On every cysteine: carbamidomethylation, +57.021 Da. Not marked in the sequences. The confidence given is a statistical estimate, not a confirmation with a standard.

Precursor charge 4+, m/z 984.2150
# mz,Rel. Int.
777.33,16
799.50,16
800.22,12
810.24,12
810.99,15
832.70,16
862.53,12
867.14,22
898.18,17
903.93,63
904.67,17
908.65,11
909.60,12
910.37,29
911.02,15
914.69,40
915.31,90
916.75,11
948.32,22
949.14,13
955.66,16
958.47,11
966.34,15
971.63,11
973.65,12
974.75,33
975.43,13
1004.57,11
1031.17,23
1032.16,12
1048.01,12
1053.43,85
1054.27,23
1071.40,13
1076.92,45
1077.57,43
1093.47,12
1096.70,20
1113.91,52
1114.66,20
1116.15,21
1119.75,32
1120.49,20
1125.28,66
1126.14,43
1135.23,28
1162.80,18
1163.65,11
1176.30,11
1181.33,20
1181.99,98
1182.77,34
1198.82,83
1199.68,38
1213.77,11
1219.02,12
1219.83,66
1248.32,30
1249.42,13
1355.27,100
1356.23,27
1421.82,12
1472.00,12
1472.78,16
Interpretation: FMLGEQASQTDCAVFGMLSQIHWHSFGGTGETLYK (0.90)
Precursor error: +8.9 ppm
Matched intensity: 33%
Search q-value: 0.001
Fragment assignments: y15^2+ 867.14, y17^2+ 974.75, y18^2+ 1031.17, y19^2+ 1096.70, y20^2+ 1125.28, y21^2+ 1198.82, y22^2+ 1248.32, y26^2+ 1472.00, y28^3+ 1053.43, y29^3+ 1076.92, y30^3+ 1119.75, y32^3+ 1181.99, b7 777.33, b10 1093.47

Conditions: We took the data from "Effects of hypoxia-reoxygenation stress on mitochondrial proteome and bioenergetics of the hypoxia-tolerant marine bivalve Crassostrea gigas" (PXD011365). Organism: Magallana gigas. The sample: material: gill mitochondria; extract: phosphoprotein-enriched mitochondrial proteins. The digestion used trypsin. Fragment tolerance: 0.5 m/z.